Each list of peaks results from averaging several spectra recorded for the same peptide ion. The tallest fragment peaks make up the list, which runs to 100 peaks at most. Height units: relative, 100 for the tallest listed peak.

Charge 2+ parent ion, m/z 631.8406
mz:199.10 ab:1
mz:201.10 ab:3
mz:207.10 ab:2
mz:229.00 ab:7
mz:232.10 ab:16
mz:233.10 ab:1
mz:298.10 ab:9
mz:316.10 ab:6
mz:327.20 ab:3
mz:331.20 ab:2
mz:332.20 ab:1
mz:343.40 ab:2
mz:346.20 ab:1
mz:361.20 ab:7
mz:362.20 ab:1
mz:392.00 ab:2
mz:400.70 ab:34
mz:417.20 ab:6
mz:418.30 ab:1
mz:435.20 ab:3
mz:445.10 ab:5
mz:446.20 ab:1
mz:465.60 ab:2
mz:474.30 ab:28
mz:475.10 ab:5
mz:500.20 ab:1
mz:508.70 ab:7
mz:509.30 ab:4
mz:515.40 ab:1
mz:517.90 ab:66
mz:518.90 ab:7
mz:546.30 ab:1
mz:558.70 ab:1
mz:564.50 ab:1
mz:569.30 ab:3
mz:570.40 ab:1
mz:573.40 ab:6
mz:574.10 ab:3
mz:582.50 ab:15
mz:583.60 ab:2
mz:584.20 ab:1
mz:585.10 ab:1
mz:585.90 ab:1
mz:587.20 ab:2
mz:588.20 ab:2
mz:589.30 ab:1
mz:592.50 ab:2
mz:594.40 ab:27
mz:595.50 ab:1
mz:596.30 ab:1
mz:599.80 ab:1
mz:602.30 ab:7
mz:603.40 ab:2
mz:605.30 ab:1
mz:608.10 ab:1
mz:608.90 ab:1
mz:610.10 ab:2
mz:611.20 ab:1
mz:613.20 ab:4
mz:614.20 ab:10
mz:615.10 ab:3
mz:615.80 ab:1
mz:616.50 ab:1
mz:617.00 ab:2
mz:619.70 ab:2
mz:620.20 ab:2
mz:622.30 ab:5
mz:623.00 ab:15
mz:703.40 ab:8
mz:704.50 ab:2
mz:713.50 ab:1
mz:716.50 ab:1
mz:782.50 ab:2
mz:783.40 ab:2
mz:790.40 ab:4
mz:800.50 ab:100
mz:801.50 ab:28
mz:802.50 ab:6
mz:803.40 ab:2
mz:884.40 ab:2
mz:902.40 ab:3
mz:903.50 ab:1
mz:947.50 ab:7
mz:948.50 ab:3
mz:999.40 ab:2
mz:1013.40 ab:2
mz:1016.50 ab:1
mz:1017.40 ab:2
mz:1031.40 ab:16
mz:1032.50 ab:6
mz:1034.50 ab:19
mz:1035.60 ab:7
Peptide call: VESFPTKIEGR
Estimated confidence: 0.99
Other candidates: n/a
Mods: none
Elemental formula: C56H91N15O18
Matched intensity: 73%
Backbone bonds with an ion: 9 of 10
From protein: Translation initiation factor IF-3 (infC, P0A707)
Protein positions: 158-168
Protein's organism: Escherichia coli
Order taken from the database: G10-R11
Assignments: 201.10 a2; 229.00 b2; 232.10 y2; 298.10 b3-H2O; 316.10 b3; 361.20 y3; 362.20 y3 iso1; 400.70 y7^2; 435.20 a4; 445.10 b4-H2O; 446.20 b4-H2O iso1; 474.30 y4; 475.10 y4 iso1; 517.90 y9^2; 582.50 y10^2; 602.30 y5; 603.40 y5 iso1; 623.00 parent-H2O^2; 703.40 y6; 704.50 y6 iso1; 782.50 y7-H2O; 783.40 y7-NH3; 800.50 y7; 801.50 y7 iso1; 902.40 b8; 903.50 b8 iso1; 947.50 y8; 948.50 y8 iso1; 1017.40 y9-NH3; 1031.40 b9; 1032.50 b9 iso1; 1034.50 y9; 1035.60 y9 iso1

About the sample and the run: Sample species: Escherichia coli. Note that fragmentation was by CID. Fragments were measured at unit resolution, so match them within 0.5 m/z.